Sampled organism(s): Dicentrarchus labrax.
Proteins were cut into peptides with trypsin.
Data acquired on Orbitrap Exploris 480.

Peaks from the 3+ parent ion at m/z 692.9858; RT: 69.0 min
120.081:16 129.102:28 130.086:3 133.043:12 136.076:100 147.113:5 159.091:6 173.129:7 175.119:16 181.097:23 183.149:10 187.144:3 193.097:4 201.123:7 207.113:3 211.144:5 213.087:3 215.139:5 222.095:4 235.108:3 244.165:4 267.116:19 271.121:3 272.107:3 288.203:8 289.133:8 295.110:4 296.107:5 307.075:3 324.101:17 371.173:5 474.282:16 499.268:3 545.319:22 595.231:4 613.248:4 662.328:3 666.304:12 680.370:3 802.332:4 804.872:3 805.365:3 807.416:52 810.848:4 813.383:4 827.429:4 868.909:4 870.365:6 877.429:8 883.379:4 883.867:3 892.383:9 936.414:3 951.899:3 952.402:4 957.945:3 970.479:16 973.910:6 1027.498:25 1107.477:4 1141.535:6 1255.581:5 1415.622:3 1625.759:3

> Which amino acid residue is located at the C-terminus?
R, arginine.

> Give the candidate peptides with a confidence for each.
#1 YC[Carbamidomethyl]KPLC[Carbamidomethyl]NNGYDFAWLR | 0.99

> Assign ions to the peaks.
120.081 [Imm-F], 133.043 [Imm-C(cam)], 136.076 [Imm-Y], 159.091 [Imm-W], 175.119 [y1+], 183.149 [internal PL-CO], 211.144 [internal PL], 288.203 [y2+], 289.133 [internal C[Carbamidomethyl]K], 296.107 [a2+], 324.101 [b2+], 371.173 [internal PLC[Carbamidomethyl]], 474.282 [y3+], 499.268 [internal C[Carbamidomethyl]KPL], 545.319 [y4+], 662.328 [b5+], 802.332 [b13++], 804.872 [y13-NH3++], 807.416 [y6+], 813.383 [y13++], 868.909 [y14-NH3++], 877.429 [y14++], 936.414 [b7+], 970.479 [y7+], 1027.498 [y8+], 1107.477 [b9+], 1141.535 [y9+], 1255.581 [y10+], 1415.622 [y11+], 1625.759 [y13+]

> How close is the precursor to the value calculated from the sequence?
A theoretical m/z of 692.9855 puts the error at +0.5 ppm.